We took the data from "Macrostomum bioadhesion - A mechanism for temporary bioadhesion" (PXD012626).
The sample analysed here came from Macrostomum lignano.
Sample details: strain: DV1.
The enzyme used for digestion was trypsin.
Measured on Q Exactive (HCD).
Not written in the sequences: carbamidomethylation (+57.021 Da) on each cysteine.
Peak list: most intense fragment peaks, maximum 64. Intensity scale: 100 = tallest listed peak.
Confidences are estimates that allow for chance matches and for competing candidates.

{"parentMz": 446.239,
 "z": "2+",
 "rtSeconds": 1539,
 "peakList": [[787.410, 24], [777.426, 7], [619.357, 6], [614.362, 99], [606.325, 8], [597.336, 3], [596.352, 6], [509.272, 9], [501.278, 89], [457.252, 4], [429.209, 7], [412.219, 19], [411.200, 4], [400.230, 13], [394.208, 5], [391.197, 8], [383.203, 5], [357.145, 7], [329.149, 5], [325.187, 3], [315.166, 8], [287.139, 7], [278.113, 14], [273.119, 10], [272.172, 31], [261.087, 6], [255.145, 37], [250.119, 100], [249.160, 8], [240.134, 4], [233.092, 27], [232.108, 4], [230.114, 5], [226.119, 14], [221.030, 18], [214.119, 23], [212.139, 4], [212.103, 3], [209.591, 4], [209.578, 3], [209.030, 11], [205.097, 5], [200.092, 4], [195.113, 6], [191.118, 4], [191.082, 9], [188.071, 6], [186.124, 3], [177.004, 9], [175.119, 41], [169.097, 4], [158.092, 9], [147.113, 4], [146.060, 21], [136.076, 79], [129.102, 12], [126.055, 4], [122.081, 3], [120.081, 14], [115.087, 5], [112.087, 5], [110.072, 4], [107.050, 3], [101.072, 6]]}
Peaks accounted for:
101.072: immonium Q
112.087: immonium R-NH3
136.076: immonium Y
158.092: y1-NH3
175.119: y1
212.103: TQ-H2O internal
226.119: QP internal
230.114: TQ internal
250.119: a2
255.145: y2-NH3
261.087: b2-NH3
272.172: y2
278.113: b2
383.203: y3-NH3
391.197: b3
400.230: y3
501.278: y4
596.352: y5-H2O
597.336: y5-NH3
614.362: y5
777.426: y6
Peptide candidates:
* NYLTQPR 99%
Calculated mass: 890.4610 Da | Backbone bonds with an ion: 6 of 6 | From protein: Vacuolar proton pump subunit B (BOX15_Mlig034546g1, A0A267F2C3) | Neutral mass: 890.463 Da | Order not shown by the fragments: none